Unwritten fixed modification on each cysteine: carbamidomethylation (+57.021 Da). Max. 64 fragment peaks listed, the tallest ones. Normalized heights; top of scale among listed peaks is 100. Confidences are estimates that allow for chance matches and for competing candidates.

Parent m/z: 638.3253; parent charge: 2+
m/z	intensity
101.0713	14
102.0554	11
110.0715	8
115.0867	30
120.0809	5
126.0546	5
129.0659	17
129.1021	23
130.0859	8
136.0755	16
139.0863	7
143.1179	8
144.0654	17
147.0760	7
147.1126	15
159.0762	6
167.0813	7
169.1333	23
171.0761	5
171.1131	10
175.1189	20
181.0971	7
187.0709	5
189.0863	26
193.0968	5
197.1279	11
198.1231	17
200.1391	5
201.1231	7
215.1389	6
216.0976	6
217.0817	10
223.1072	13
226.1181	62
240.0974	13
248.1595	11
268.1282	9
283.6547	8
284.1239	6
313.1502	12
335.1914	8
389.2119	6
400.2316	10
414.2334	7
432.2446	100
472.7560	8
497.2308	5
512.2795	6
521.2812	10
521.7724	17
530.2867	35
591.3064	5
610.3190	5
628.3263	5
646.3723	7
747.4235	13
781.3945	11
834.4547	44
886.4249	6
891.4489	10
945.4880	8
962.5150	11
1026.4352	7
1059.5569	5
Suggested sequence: DTPQSTTIPSTK
How sure: confident, 99%
Other candidates: none
Modified residues: none
Elemental formula: C53H90N14O22
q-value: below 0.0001
Protein: Calpastatin (cast, A0A8M3ALB2)
Species: Danio rerio
Measured neutral mass: 1274.636 Da
Peak assignments: {"y4": 432.2446, "internal-PQ": 226.1181, "y8": 834.4547, "y10^2": 530.2867, "a2": 189.0863, "y1-H2O": 129.1021, "internal-PQ-CO": 198.1231, "y10-NH3^2": 521.7724, "y1": 147.1126, "Imm-Q": 101.0713, "y7": 747.4235, "internal-PQS": 313.1502, "y9": 962.5150, "internal-TI-H2O": 197.1279, "y2": 248.1595, "b2": 217.0817, "y10-H2O^2": 521.2812, "y3": 335.1914, "y9-NH3": 945.4880, "y9-H2O^2": 472.7560, "y1-NH3": 130.0859, "y6": 646.3723, "y4-H2O": 414.2334, "internal-TI": 215.1389, "internal-QS": 216.0976, "y10": 1059.5569, "internal-PQSTTI": 628.3263}

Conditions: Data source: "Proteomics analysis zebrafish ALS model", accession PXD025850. Sampled organism(s): Danio rerio. Sample conditions: material: whole larvae; time: 6 days post fertilization. The digesting enzyme was trypsin. Measurements were performed with Q Exactive as the instrument.